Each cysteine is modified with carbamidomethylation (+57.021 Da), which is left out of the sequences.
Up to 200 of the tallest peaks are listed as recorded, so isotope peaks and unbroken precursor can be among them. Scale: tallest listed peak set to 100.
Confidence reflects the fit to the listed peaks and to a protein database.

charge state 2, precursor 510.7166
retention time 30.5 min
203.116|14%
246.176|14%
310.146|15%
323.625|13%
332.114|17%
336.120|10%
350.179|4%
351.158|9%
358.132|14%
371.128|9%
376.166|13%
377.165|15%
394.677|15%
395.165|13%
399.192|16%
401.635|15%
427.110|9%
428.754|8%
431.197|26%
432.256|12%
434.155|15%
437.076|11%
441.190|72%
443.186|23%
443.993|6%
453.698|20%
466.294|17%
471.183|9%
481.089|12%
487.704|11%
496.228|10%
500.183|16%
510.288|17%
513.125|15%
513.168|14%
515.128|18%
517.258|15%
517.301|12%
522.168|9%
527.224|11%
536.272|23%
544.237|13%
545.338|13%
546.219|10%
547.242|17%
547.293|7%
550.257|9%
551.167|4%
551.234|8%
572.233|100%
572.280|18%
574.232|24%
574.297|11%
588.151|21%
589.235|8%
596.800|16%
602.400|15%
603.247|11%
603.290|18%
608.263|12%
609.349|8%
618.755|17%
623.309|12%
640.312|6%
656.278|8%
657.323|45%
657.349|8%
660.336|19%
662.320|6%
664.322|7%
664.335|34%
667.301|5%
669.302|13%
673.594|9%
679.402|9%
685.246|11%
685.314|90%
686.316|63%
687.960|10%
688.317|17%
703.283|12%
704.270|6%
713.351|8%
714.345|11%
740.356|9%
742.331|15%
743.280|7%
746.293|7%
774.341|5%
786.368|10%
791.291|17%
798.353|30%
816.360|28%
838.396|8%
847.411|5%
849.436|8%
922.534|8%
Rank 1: HATMMIMGE - fairly high, 95%
Modifications: none | Molecular formula: C41H69N11O13S3 | Mass error: -5.1 ppm | Intensity explained: 32% | Backbone bonds with an ion: 5 of 8 | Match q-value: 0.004 | Source protein: Lipoyl synthase (lipA, B8GW82) | Precursor neutral mass: 1019.419 Da | Specificity: one end was not made by the enzyme
Peak identities: b5 = 572.233, b6 = 685.314, b4 = 441.190, b6 isotope = 686.316, a6 = 657.323, b7-18 = 798.353, b7 = 816.360, y4-18 = 431.197, b3 = 310.146, a5 = 544.237, y3 = 336.120, b6-18 = 667.301

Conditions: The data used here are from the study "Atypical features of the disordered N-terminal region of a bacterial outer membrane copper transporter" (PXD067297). The specimen is from Caulobacter vibrioides NA1000. Recorded for this sample: strain: NA1000; medium: PYE. The proteins had been digested by trypsin. The instrument used was timsTOF Pro.